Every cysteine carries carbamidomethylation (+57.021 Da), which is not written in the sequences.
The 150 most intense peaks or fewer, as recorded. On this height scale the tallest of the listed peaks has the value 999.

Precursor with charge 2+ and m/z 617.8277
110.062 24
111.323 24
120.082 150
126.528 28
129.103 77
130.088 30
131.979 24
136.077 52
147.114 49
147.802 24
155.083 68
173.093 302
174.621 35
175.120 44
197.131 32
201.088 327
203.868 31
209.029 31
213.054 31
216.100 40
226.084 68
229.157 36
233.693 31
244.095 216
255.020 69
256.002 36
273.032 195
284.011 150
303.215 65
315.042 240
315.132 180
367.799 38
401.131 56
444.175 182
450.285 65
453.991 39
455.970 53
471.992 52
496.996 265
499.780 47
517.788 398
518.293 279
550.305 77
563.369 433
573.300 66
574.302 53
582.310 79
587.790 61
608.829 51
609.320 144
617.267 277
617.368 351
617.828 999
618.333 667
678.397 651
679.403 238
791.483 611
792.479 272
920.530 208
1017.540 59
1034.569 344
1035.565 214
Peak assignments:
147.114,y1
303.215,y2
450.285,y3
563.369,y4
678.397,y5
791.483,y6
920.530,y7
1034.569,y8
517.788,y8^2+
582.310,y9^2+
201.088,b2
315.132,b3
444.175,b4
129.103,y1-H2O
130.088,y1-NH3
1017.540,y8-NH3
573.300,y9-H2O^2+
173.093,a2
608.829,prec-H2O^2+
609.320,prec-NH3^2+
617.828,prec^2+
216.100,int(EN-CO)
226.084,int(EN-H2O)
244.095,int(EN)
120.082,imm(F)
518.293,y8^2+ isotope
618.333,prec^2+ isotope
679.403,y5 isotope
792.479,y6 isotope
1035.565,y8 isotope
Possible identities:
* AENELDLFRK, secure, 99%
Modified residues: none | Precursor mass error: +4.4 ppm | Explained intensity: 74% | Backbone bonds with an ion: 9 of 9 | Source protein: Non-structural maintenance of chromosomes element 1 homolog (NSMCE1, Q8WV22) | Location: 102-111 | Organism: Homo sapiens

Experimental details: The sample comes from Homo sapiens. Peptides were fragmented with HCD.